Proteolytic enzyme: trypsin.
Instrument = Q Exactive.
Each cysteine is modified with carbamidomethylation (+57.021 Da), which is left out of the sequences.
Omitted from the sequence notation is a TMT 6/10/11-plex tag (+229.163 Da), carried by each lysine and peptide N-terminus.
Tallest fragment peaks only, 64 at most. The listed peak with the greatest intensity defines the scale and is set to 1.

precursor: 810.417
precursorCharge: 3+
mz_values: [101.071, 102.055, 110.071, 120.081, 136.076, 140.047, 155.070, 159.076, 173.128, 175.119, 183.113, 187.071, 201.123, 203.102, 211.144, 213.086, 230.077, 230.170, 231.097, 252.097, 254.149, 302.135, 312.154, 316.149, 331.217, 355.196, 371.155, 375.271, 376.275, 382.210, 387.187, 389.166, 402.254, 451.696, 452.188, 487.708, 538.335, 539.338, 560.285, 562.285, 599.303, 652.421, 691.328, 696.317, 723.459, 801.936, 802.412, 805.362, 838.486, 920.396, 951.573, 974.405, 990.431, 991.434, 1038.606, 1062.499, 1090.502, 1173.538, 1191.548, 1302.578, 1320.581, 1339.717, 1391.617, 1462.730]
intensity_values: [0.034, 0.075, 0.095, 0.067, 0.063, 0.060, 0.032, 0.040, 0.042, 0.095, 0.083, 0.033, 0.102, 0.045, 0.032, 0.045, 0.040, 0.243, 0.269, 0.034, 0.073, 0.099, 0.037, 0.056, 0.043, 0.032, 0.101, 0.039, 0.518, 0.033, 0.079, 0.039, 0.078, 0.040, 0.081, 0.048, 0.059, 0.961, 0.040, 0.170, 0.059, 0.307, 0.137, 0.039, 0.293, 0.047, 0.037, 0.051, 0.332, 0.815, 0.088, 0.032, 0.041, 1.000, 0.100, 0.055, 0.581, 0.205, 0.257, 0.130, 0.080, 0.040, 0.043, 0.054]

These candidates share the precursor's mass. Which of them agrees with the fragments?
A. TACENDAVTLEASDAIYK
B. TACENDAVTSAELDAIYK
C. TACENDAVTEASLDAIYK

C (TACENDAVTEASLDAIYK). b and y ions with a match: 15 for A, 16 for B and 19 for C.

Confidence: high, 99%
Assignments:
| m/z | ion |
|---|---|
| 376.275 | y1+ |
| 539.338 | y2+ |
| 652.421 | y3+ |
| 723.459 | y4+ |
| 838.486 | y5+ |
| 951.573 | y6+ |
| 1038.606 | y7+ |
| 1339.717 | y10+ |
| 331.217 | b1+ |
| 402.254 | b2+ |
| 562.285 | b3+ |
| 691.328 | b4+ |
| 805.362 | b5+ |
| 920.396 | b6+ |
| 991.434 | b7+ |
| 1090.502 | b8+ |
| 1191.548 | b9+ |
| 1320.581 | b10+ |
| 1391.617 | b11+ |
| 974.405 | b7-NH3+ |
| 1173.538 | b9-H2O+ |
| 1302.578 | b10-H2O+ |
| 159.076 | internal AS |
| 173.128 | internal VT-CO |
| 183.113 | internal VT-H2O |
| 187.071 | internal DA |
| 201.123 | internal VT |
| 203.102 | internal TE-CO |
| 213.086 | internal TE-H2O |
| 230.077 | internal ND |
| 231.097 | internal TE |
| 302.135 | internal TEA |
| 316.149 | internal SLD |
| 387.187 | internal DAVT |
| 389.166 | internal TEAS |
| 102.055 | imm(E) |
| 136.076 | imm(Y) |
| 230.170 | tag ion |